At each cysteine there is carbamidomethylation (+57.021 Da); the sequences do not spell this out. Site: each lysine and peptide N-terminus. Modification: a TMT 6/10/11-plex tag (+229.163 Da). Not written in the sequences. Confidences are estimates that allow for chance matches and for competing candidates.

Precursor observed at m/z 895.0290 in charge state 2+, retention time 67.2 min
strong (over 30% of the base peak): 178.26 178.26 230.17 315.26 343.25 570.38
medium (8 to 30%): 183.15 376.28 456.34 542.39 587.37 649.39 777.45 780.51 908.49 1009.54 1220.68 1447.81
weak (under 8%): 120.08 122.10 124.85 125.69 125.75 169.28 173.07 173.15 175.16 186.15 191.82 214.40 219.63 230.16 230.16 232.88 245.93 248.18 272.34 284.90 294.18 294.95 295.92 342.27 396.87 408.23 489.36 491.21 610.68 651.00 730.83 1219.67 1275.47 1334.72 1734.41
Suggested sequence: IINPITMQCIK
Confidence in the match: very strong, 99%
Molecular formula: C74[13C]8H143N17[15N]2O20S2 | Calculated monoisotopic mass: 1788.0407 Da | Backbone bonds with an ion: 9 of 10 | Protein's organism: Cricetulus griseus | Precursor neutral mass: 1788.043 Da
Annotation: 376.28: y1+ +K, 489.36: y2+ +I, 649.39: y3+ +C, 777.45: y4+ +Q, 908.49: y5+ +M, 1009.54: y6+ +T, 1219.67: y8+ +PI, 343.25: b1+ +I, 456.34: b2+ +I, 570.38: b3+ +N, 780.51: b5+ +PI, 315.26: a1+, 542.39: a3+, 230.17: whole tag

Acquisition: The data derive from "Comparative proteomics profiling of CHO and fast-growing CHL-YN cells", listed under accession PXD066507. The sample was taken from Cricetulus griseus. Conditions of this sample: tmt channels: CHO-K1-IgG cells, CHL-YN-IgG cells, lung tissue (triplicates); fraction: 23. The proteins underwent trypsin digestion. Mass spectrometer: Orbitrap Fusion Lumos. Fragmentation method: HCD.